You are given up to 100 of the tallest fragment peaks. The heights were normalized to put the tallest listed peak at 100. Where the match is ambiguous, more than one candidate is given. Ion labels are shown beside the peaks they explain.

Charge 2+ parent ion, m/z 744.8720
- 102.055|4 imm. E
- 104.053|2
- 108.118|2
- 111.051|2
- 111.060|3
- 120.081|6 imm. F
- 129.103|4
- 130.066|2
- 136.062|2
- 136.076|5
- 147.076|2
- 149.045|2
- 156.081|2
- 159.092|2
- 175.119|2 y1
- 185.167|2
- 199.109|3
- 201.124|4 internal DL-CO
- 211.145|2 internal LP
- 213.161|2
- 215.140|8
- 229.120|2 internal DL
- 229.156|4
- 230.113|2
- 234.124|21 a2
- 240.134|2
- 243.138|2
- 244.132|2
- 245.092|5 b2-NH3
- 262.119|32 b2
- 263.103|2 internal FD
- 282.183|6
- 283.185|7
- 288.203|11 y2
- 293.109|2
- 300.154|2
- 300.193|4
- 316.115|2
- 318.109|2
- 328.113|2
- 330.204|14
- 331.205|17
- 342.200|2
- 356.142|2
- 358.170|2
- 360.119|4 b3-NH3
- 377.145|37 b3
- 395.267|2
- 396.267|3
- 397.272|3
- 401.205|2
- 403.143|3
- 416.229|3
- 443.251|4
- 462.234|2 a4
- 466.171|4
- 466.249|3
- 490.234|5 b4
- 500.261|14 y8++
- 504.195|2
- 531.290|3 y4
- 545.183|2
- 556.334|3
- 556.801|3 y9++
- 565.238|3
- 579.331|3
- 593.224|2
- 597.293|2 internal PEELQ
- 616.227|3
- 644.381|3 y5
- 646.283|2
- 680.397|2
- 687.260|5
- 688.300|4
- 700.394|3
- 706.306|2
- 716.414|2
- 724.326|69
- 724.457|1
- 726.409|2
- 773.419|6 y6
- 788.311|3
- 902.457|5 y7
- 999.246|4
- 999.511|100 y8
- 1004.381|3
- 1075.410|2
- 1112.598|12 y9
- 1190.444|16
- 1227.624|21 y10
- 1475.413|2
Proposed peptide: NFDLPEELQDIR
Match confidence: 0.99
Elemental formula: C65H101N17O23 | Theoretical neutral mass: 1487.7256 Da | Share of listed intensity explained: 51% | Bonds covered: 9 of 11 | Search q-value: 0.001 | Source protein: Glutaryl-CoA dehydrogenase (Non-decarboxylating) (SAMN02745219_00003, A0A1M6A4N6) | Location: 2-13 | Neutral mass: 1487.729 Da

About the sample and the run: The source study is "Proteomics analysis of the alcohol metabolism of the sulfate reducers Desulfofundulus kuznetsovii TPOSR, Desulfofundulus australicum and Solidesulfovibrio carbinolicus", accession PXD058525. The sample: organism: Desulfofundulus kuznetsovii; strain: TPOSR; material: cells; genotype: wild type; treatment: electron donor: butanol; dose: 5 mM; medium: sulfate basal medium with cobalt and vitamin B12; time: mid-exponential phase; setting: 55 °C. Proteolysis: trypsin. The measurements used Orbitrap Exploris 480 as the mass spectrometer and HCD for fragmentation.